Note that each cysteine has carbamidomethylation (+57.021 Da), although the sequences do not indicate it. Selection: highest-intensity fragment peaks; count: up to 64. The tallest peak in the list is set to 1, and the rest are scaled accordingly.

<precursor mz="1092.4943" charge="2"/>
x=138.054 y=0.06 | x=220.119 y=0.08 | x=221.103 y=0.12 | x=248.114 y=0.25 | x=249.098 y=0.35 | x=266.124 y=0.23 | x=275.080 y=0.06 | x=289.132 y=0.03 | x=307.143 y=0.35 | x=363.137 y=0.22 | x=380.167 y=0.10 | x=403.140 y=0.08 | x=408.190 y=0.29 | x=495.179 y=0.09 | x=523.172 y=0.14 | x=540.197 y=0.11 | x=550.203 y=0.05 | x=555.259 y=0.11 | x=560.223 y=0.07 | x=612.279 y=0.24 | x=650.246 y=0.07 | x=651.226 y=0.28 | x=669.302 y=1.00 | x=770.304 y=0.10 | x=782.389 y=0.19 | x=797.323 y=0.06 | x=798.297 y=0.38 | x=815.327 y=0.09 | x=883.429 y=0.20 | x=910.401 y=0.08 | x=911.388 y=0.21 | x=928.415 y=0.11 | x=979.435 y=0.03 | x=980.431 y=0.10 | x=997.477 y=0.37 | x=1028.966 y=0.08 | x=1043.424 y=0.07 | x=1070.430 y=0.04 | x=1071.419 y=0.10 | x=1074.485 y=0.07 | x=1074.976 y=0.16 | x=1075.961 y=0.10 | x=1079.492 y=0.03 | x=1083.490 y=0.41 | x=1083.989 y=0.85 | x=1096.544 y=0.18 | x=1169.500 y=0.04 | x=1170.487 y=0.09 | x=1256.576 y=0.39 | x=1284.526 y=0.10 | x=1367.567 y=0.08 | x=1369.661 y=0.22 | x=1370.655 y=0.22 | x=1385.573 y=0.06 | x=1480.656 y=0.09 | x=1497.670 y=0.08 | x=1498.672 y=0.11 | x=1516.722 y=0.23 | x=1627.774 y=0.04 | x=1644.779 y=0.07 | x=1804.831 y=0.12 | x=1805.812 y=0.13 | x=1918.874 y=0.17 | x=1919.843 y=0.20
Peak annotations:
- 307.143: y2
- 408.190: y3
- 555.259: y4
- 612.279: y5
- 669.302: y6
- 782.389: y7
- 883.429: y8
- 997.477: y9
- 1096.544: y10
- 1256.576: y11
- 1369.661: y12
- 1516.722: y13
- 1644.779: y14
- 1804.831: y15
- 1918.874: y16
- 266.124: b2
- 380.167: b3
- 540.197: b4
- 815.327: b6
- 928.415: b7
- 289.132: y2-H2O
- 1627.774: y14-NH3
- 248.114: b2-H2O
- 249.098: b2-NH3
- 363.137: b3-NH3
- 523.172: b4-NH3
- 650.246: b5-H2O
- 651.226: b5-NH3
- 797.323: b6-H2O
- 798.297: b6-NH3
- 910.401: b7-H2O
- 911.388: b7-NH3
- 1070.430: b8-H2O
- 1071.419: b8-NH3
- 1169.500: b9-H2O
- 1170.487: b9-NH3
- 1284.526: b10-NH3
- 1385.573: b11-NH3
- 1497.670: b12-H2O
- 1498.672: b12-NH3
- 1083.490: precursor-H2O++
- 1083.989: precursor-NH3++
- 275.080: NC internal
- 403.140: NCQ internal
- 550.203: NCQF internal
- 1370.655: y12 iso1
Possible identities:
1) QHNCQFLCVNTIGGFTCK (confidence 50%)
2) QHNCQFLCVNTLGGFTCK (confidence 50%)
Mass alone cannot separate the I and L versions.
Neutral mass: 2182.974 Da

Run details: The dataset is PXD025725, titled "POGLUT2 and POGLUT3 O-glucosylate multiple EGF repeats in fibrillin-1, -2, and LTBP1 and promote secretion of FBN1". The sample was prepared from Homo sapiens. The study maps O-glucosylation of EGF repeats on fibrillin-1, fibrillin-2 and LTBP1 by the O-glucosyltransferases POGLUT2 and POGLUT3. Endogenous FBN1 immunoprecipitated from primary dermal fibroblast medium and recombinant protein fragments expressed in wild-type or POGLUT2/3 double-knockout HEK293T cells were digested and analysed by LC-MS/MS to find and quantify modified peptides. Recorded for this sample: strain: HEK293T; material: recombinant protein purified from conditioned medium; genotype: POGLUT2 and POGLUT3 double knockout; protein: FBN1 C-terminal fragment. The proteins were cleaved with trypsin. Mass spectrometer: Q Exactive. Fragmentation method: HCD.